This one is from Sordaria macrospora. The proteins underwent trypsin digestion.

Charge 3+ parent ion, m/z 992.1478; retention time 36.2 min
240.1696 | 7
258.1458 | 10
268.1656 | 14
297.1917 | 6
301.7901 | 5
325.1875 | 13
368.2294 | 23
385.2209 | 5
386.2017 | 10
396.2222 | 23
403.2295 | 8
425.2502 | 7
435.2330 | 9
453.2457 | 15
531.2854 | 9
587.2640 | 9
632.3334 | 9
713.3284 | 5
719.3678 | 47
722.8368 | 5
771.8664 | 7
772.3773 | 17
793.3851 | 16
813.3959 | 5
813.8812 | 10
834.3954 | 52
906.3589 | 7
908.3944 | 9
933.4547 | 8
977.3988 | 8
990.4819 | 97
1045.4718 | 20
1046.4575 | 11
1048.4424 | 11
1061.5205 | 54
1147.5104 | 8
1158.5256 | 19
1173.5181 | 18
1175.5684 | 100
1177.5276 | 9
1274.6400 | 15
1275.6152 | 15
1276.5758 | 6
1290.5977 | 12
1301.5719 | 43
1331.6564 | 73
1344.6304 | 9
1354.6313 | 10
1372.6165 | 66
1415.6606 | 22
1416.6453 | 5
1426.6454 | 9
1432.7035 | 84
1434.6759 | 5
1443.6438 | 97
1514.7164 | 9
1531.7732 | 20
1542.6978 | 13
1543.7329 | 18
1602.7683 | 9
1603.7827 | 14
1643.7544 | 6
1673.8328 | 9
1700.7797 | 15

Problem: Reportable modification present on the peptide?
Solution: No.

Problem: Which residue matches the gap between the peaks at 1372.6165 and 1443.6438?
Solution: Difference 71.0273, in line with alanine (A) (residue mass 71.0371).

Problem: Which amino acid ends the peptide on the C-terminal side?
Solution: K, that is, lysine.

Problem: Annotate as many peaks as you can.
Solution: a3 (240.1696) | y2-17 (258.1458) | b3 (268.1656) | a4 (297.1917) | b4 (325.1875) | a5 (368.2294) | y3-18 (385.2209) | y3-17 (386.2017) | b5 (396.2222) | y3 (403.2295) | a6 (425.2502) | b6-18 (435.2330) | b6 (453.2457) | y4 (531.2854) | b13^2+ (587.2640) | y5 (632.3334) | b16-18^2+ (713.3284) | y6 (719.3678) | b17^2+ (771.8664) | b10 (793.3851) | b18-18^2+ (813.3959) | b18-17^2+ (813.8812) | y7 (834.3954) | b11 (908.3944) | y8 (933.4547) | y9 (990.4819) | b12 (1045.4718) | y10 (1061.5205) | y11-17 (1158.5256) | b13 (1173.5181) | y11 (1175.5684) | y12 (1274.6400) | b14 (1301.5719) | y13 (1331.6564) | a15 (1344.6304) | b15-18 (1354.6313) | b15 (1372.6165) | y14-17 (1415.6606) | b16-17 (1426.6454) | y14 (1432.7035) | b16 (1443.6438) | y15-17 (1514.7164) | y15 (1531.7732) | b18 (1643.7544) | y17 (1673.8328) | b19 (1700.7797)

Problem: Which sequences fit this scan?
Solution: PGLGAGPAGDDHQQAAVTGVNAGVDSTQQQK, probability 99%

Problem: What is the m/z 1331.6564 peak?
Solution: m/z 1331.6564 corresponds to y13, i.e. the last 13 residues (GVNAGVDSTQQQK), charge 1+.